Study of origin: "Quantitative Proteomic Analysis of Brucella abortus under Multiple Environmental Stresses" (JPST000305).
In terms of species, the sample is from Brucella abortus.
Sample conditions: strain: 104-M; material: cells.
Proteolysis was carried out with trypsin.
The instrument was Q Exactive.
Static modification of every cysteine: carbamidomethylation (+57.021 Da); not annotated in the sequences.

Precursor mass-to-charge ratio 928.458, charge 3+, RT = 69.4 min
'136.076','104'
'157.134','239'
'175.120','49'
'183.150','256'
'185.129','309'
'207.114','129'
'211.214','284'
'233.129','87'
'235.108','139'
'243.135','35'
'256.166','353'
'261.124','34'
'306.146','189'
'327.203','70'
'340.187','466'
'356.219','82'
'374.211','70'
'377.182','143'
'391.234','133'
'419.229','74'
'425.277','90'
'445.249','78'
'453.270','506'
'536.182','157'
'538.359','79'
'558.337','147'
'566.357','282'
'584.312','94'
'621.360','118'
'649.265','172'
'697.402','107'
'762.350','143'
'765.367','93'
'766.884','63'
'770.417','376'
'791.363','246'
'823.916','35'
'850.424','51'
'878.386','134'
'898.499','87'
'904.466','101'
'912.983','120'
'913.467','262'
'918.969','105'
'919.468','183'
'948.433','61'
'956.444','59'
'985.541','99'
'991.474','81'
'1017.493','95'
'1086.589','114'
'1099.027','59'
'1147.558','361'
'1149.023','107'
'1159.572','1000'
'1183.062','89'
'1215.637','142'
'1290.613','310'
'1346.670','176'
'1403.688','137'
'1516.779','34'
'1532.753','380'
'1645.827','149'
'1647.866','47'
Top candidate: AIAYAPYCDLIWMETSKPDLAQAR, very strong, 99%
Mods: only the fixed ones
Molecular formula: C125H191N31O37S2
Calculated mass: 2782.3459 Da
Explained intensity: 42%
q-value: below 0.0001
Measured neutral mass: 2782.352 Da
Residues the ladder does not order: A1-I2, C8-L10, P18-D19, Q22-A23
Peak annotations:
- 175.120: y1
- 374.211: y3
- 445.249: y4
- 558.337: y5
- 770.417: y7
- 898.499: y8
- 985.541: y9
- 1086.589: y10
- 1215.637: y11
- 1346.670: y12
- 1532.753: y13
- 766.884: y13²⁺
- 1645.827: y14
- 1017.493: y17²⁺
- 1099.027: y18²⁺
- 1147.558: y19²⁺
- 1183.062: y20²⁺
- 185.129: b2
- 256.166: b3
- 419.229: b4
- 157.134: a2
- 391.234: a4
- 306.146: int(AYA)
- 536.182: int(PYCD)
- 649.265: int(PYCDL)
- 762.350: int(PYCDLI)
- 136.076: immonium Y
Probably mixed in: PIEILMPALSPTMEEGK, charge 2, m/z 928.49; its peaks: b3 340.187, b4 453.270, b5 566.357, y7 791.363, y9 991.474, y11 1159.572, y12 1290.613, y13 1403.688, y14 1516.779